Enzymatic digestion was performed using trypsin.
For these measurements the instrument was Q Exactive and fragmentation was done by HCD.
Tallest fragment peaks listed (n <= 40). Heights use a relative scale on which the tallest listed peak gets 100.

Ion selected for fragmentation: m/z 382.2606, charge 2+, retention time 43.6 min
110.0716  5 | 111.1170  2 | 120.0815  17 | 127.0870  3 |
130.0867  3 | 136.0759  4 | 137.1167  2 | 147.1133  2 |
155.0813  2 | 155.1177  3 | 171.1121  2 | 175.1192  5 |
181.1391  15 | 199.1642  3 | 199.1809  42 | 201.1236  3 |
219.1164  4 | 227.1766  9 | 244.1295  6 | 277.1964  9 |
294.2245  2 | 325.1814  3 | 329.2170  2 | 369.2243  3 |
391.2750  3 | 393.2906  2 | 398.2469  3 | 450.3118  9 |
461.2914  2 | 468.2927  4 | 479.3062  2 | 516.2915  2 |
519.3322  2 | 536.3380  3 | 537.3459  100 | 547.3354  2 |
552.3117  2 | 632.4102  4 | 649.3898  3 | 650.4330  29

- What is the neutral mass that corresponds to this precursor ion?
  762.507 Da, found by subtracting 1.00728 from the m/z and multiplying the difference by 2.

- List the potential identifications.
  ILSGVIR[Label:13C(6)], probability 0.99

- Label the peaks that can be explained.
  [(181.14, "y1"), (199.18, "a2"), (201.12, "LS internal"), (227.18, "b2"), (244.13, "SGV internal"), (277.20, "y2-NH3"), (294.22, "y2"), (393.29, "y3"), (450.31, "y4"), (519.33, "y5-H2O"), (537.35, "y5"), (632.41, "y6-H2O"), (650.43, "y6")]

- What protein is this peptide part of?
  Syntaxin-binding protein 2 (STXBP2, Q15833), residues 14 to 20.

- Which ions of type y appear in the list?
  y1, y2, y3, y4, y5 and y6.